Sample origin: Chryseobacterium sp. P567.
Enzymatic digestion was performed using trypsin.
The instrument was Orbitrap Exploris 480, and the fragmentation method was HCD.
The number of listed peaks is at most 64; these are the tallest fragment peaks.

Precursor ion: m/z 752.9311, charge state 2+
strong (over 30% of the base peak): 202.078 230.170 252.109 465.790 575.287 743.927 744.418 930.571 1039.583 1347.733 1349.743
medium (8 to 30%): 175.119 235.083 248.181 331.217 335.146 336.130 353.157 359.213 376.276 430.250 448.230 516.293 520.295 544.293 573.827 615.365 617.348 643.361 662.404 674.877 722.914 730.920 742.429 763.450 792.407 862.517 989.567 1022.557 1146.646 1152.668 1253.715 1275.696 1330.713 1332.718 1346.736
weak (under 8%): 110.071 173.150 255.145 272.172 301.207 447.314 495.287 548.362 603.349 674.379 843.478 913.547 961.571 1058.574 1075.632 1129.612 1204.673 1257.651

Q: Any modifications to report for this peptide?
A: Yes. The peptide carries the following: a TMT 6/10/11-plex tag on the N-terminus and a TMT 6/10/11-plex tag on K5.

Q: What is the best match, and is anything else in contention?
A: {"(tmt)-ETDGK(tmt)PFPR": "fairly confident"}

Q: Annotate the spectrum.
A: y1 at 175.119, y2 at 272.172, y4 at 516.293, y6 at 930.571, y6 2+ at 465.790, y8 at 1146.646, y8 2+ at 573.827, b1 at 359.213, b3 at 575.287, b5 at 989.567, b5 2+ at 495.287, b7 2+ at 617.348, y2-NH3 at 255.145, y6-NH3 at 913.547, y8-NH3 at 1129.612, a1 at 331.217, a5 at 961.571, precursor-H2O 2+ at 743.927, precursor-NH3 2+ at 744.418, intact tag at 230.170